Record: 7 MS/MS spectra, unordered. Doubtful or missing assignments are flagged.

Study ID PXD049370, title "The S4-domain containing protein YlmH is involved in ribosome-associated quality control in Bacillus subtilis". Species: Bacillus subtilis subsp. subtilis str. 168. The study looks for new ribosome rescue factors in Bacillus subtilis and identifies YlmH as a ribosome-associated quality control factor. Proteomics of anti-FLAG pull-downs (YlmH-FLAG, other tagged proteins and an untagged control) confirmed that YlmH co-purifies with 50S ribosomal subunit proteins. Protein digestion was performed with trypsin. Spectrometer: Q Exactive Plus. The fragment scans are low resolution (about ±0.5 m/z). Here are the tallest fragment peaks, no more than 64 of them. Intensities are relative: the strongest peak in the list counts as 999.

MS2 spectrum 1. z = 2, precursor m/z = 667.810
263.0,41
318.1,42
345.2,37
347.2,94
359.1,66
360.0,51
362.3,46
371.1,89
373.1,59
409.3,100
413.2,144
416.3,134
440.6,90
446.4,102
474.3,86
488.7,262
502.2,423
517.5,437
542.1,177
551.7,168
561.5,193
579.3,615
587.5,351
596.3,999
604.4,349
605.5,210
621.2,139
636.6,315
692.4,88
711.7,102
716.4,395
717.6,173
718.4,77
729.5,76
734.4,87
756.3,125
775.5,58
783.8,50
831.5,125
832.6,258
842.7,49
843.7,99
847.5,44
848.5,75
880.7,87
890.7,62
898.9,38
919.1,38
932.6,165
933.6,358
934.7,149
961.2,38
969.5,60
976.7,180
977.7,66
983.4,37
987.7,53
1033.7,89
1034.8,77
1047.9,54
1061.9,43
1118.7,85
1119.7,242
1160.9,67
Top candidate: (+27.99)-DASGPYHYQLR
Estimated confidence: likely
Explained peaks: y3+ = 416.3 | y4+ = 579.3 | y5+ = 716.4 | y7+ = 976.7 | y7++ = 488.7 | y8++ = 517.5 | y10++ = 596.3 | b4+ = 359.1 | b7+ = 756.3 | y10-H2O++ = 587.5 | y5+ M+1 = 717.6 | y7+ M+1 = 977.7

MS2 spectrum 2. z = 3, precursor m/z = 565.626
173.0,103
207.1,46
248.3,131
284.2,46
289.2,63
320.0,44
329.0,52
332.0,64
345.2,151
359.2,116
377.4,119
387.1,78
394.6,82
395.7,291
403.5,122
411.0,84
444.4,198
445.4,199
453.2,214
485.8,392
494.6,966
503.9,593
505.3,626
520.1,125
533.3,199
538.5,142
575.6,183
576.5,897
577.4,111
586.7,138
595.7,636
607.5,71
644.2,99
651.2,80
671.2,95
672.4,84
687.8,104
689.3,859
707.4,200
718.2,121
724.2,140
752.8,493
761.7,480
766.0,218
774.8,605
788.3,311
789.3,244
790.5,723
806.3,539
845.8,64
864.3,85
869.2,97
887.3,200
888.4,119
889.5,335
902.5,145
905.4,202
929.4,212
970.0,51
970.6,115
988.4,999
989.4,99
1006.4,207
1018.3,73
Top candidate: TASTNTMVVTIAQQ(+0.98)TK
Estimated confidence: possible
Competing matches: TASTNTMVVTIAQ(+0.98)QTK [unlikely]
The doubt is over which residue is modified.
Protein match: Methyl-accepting chemotaxis protein McpA (mcpA, P39214) | Protein's organism: Bacillus subtilis
Explained peaks (top candidate): y2+ = 248.3 | y4+ = 505.3 | y5+ = 576.5 | y6+ = 689.3 | y7+ = 790.5 | y7++ = 395.7 | y8+ = 889.5 | y8++ = 445.4 | y9+ = 988.4 | y13++ = 718.2 | y14++ = 761.7 | b2+ = 173.0 | b7+ = 707.4 | b8+ = 806.3 | b9+ = 905.4 | b9++ = 453.2 | b10+ = 1006.4 | b10++ = 503.9 | b12++ = 595.7 | b14++ = 724.2 | b15++ = 774.8 | y3-H2O+ = 359.2 | b8-H2O++ = 394.6 | b9-H2O++ = 444.4 | b12-H2O++ = 586.7 | b15-H2O++ = 766.0 | y9++ or b10-H2O++ = 494.6 | y5+ M+1 = 577.4 | y9+ M+1 = 989.4

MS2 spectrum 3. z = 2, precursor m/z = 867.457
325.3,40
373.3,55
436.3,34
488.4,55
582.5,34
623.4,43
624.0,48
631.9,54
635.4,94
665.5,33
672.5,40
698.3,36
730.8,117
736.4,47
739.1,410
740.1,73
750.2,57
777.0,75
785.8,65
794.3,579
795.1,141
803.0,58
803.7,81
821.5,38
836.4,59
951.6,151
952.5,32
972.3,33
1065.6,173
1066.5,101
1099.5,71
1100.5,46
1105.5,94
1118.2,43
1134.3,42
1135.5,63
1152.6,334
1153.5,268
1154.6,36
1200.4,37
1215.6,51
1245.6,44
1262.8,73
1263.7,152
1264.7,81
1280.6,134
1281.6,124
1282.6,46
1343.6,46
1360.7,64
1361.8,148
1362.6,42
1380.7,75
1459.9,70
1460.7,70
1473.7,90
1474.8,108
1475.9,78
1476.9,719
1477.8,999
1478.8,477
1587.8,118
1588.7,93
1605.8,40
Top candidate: KQPVQ(+0.98)SNTTNFDILK
Estimated confidence: likely
Competing matches: KQ(+0.98)PVQSNTTNFDILK [unlikely]; KQPVQSN(+0.98)TTNFDILK [unlikely]
The doubt is over which residue is modified.
Protein match: Cell cycle protein GpsB (gpsB, P0CI74) | Protein's organism: Bacillus subtilis
Explained peaks (top candidate): y3+ = 373.3 | y4+ = 488.4 | y5+ = 635.4 | y8+ = 951.6 | y9+ = 1065.6 | y10+ = 1152.6 | y12+ = 1380.7 | y13+ = 1477.8 | y13++ = 739.1 | y14+ = 1605.8 | y14++ = 803.7 | b5+ = 582.5 | b10+ = 1099.5 | b12+ = 1361.8 | b13+ = 1474.8 | b14+ = 1587.8 | y11-H2O+ = 1263.7 | y13-H2O+ = 1459.9 | b4-NH3+ = 436.3 | b12-H2O+ = 1343.6 | b14++ or y14-H2O++ = 794.3 | y8+ M+1 = 952.5 | y9+ M+1 = 1066.5 | b10+ M+1 = 1100.5 | y10+ M+1 = 1153.5 | b13+ M+1 = 1475.9 | y13+ M+1 = 1478.8 | b14+ M+1 = 1588.7

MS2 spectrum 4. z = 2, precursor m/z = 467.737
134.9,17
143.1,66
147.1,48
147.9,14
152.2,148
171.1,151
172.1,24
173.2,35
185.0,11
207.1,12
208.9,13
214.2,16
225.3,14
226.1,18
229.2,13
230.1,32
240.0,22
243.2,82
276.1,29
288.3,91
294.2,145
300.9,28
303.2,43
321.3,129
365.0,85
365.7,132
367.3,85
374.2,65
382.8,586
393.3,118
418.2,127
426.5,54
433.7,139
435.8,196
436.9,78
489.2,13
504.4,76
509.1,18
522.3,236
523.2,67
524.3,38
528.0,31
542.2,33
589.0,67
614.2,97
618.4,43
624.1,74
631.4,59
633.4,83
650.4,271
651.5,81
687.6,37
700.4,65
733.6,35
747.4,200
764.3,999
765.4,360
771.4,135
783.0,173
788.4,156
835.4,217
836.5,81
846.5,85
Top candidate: VANQQ(+0.98)VM(+15.99)K
Estimated confidence: probable
Mods: deamidation on Q5 and oxidation on M7 | Matched intensity: 63% | Protein match: Large ribosomal subunit protein bL20 (rplT, P55873) | Protein's organism: Bacillus subtilis | Stretches of unproven order: none
Explained peaks: y1+ = 147.1 | y2+ = 294.2 | y3+ = 393.3 | y4+ = 522.3 | y5+ = 650.4 | y6+ = 764.3 | y6++ = 382.8 | y7+ = 835.4 | y7++ = 418.2 | b2+ = 171.1 | b5+ = 542.2 | b7+ = 788.4 | y2-H2O+ = 276.1 | y5-NH3+ = 633.4 | y6-NH3+ = 747.4 | b7-NH3+ = 771.4 | a2+ = 143.1 | y4+ M+1 = 523.2 | y5+ M+1 = 651.5 | y6+ M+1 = 765.4 | y7+ M+1 = 836.5

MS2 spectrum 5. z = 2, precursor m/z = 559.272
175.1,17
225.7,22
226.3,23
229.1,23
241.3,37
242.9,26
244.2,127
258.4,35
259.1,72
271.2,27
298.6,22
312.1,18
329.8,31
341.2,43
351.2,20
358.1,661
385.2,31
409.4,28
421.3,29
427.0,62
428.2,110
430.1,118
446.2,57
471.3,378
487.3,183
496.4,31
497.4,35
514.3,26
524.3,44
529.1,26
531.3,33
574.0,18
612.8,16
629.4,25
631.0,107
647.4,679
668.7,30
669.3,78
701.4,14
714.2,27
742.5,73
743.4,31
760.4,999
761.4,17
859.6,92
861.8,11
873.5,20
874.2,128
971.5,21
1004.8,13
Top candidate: (+27.99)-VMVIC(+57.02)ENPK
Estimated confidence: probable
Mods: formylation on the N-terminus and carbamidomethylation on C5 | Matched intensity: 74% | Protein match: Large ribosomal subunit protein bL36 (rpmJ, P20278) | Protein's organism: Bacillus subtilis | Stretches of unproven order: V1-M2, E6-N7
Explained peaks: y2+ = 244.2 | y4+ = 487.3 | y5+ = 647.4 | y6+ = 760.4 | y7+ = 859.6 | y7++ = 430.1 | b2+ = 259.1 | b4+ = 471.3 | b7+ = 874.2 | b8+ = 971.5 | y5-H2O+ = 629.4 | b2-H2O+ = 241.3 | y3+ or b3+ = 358.1 | y6+ M+1 = 761.4

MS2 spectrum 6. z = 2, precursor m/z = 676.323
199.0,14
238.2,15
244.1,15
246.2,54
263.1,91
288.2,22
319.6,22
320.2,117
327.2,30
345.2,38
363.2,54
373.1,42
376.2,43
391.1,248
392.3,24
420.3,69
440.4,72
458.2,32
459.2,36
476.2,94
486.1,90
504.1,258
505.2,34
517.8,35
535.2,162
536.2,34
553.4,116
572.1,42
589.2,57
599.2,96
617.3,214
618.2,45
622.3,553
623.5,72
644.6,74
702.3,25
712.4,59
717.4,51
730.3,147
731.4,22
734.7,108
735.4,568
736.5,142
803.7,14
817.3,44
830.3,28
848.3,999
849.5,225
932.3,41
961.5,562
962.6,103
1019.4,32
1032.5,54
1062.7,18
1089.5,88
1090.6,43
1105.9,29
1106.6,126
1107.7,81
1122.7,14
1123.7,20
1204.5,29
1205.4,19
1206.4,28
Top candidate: M(+15.99)DGAIILSDSGQ(+0.98)K
Estimated confidence: confident
Mods: oxidation on M1 and deamidation on Q12 | Matched intensity: 81% | Protein match: DNA integrity scanning protein DisA (disA, P37573) | Protein's organism: Bacillus subtilis | Stretches of unproven order: G11-K13
Explained peaks: y4+ = 420.3 | y5+ = 535.2 | y6+ = 622.3 | y7+ = 735.4 | y8+ = 848.3 | y9+ = 961.5 | y10+ = 1032.5 | y11+ = 1089.5 | y12+ = 1204.5 | b2+ = 263.1 | b3+ = 320.2 | b4+ = 391.1 | b5+ = 504.1 | b6+ = 617.3 | b7+ = 730.3 | b8+ = 817.3 | b9+ = 932.3 | b10+ = 1019.4 | y7-H2O+ = 717.4 | y8-H2O+ = 830.3 | b4-H2O+ = 373.1 | b5-H2O+ = 486.1 | b6-H2O+ = 599.2 | b7-H2O+ = 712.4 | a4+ = 363.2 | a5+ = 476.2 | a7+ = 702.3 | b4+ M+1 = 392.3 | b5+ M+1 = 505.2 | y5+ M+1 = 536.2 | b6+ M+1 = 618.2 | b7+ M+1 = 731.4 | y7+ M+1 = 736.5 | y8+ M+1 = 849.5 | y9+ M+1 = 962.6 | y11+ M+1 = 1090.6

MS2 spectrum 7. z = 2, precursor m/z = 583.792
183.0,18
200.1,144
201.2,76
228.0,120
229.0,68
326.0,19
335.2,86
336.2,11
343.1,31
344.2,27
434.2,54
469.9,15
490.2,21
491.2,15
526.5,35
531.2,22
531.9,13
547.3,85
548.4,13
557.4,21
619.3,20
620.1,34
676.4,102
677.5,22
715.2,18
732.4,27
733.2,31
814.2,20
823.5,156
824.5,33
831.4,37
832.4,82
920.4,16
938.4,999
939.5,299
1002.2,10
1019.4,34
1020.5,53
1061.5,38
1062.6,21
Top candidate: N(+0.98)IDFEIVGMK
Estimated confidence: confident
Mods: deamidation on N1 | Matched intensity: 71% | Protein match: Ribonuclease R (rnr, O32231) | Protein's organism: Bacillus subtilis | Stretches of unproven order: G8-M9
Explained peaks: y3+ = 335.2 | y4+ = 434.2 | y5+ = 547.3 | y6+ = 676.4 | y7+ = 823.5 | y8+ = 938.4 | y9++ = 526.5 | b5+ = 620.1 | b6+ = 733.2 | b7+ = 832.4 | b9+ = 1020.5 | y8-H2O+ = 920.4 | y5+ M+1 = 548.4 | y6+ M+1 = 677.5 | y7+ M+1 = 824.5 | y8+ M+1 = 939.5